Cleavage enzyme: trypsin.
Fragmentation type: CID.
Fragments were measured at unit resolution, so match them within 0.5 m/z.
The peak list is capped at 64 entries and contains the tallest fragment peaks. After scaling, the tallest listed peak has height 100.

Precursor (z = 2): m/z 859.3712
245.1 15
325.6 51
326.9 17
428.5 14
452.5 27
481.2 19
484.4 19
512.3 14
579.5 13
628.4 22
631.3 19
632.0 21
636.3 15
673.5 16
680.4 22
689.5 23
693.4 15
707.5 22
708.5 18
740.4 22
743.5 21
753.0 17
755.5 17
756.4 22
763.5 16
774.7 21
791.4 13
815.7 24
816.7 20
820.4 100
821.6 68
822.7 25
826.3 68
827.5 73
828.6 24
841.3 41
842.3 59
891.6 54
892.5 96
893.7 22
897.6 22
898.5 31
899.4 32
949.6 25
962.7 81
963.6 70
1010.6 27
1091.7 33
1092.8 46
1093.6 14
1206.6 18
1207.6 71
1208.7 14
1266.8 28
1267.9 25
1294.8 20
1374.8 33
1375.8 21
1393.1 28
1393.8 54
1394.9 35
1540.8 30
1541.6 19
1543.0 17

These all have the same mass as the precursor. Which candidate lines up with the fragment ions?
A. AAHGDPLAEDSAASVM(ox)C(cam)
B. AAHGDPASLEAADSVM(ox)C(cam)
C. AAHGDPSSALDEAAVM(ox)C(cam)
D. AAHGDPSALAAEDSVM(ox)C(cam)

AAHGDPSALAAEDSVM(ox)C(cam), labeled D.

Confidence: good
Ion assignments: 512.3 = y(4), 756.4 = y(6) +ED, 827.5 = y(7) +A, 898.5 = y(8) +A, 1266.8 = y(12), 452.5 = b(5), 636.3 = b(7) +PS, 707.5 = b(8) +A, 820.4 = b(9) +L, 891.6 = b(10) +A, 962.7 = b(11) +A, 1091.7 = b(12) +E, 1206.6 = b(13) +D, 689.5 = b(8)-H2O, 1374.8 = b(15)-H2O, 828.6 = y(7) M+1, 1267.9 = y(12) M+1, 1375.8 = b(15)-H2O M+1